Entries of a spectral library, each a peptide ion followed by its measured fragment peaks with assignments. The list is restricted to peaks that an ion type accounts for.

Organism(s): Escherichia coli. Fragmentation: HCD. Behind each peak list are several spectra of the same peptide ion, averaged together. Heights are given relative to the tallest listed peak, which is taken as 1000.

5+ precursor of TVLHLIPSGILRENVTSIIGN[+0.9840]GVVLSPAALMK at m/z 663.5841
{230.08, 83} (internal GN[+0.9840]G)
{240.13, 156} (internal PAA)
{272.12, 84} (internal N[+0.9840]GV)
{278.15, 89} (y2)
{315.69, 305} (y6^2)
{327.17, 72} (internal SPAA)
{329.15, 161} (internal GN[+0.9840]GV)
{353.22, 132} (internal PAAL)
{359.20, 103} (y7^2)
{391.24, 95} (y3)
{451.27, 210} (b4)
{462.27, 100} (y4)
{533.31, 116} (y5)
{564.35, 491} (b5)
{630.36, 921} (y6)
{677.44, 663} (b6)
{717.40, 1000} (y7)
{772.45, 458} (b14^2)
{821.99, 330} (b15^2)
{830.48, 743} (y8)
{863.51, 138} (b16-H2O^2)
{872.51, 154} (b16^2)
{907.02, 617} (b17-H2O^2)
{916.03, 428} (b17^2)
{929.55, 503} (y9)
{963.56, 357} (b18-H2O^2)
{972.57, 231} (b18^2)
{1029.11, 110} (b19^2)
{1057.62, 81} (b20^2)
{1143.65, 162} (b22^2)
{1257.69, 116} (y13)
Confidence: 99%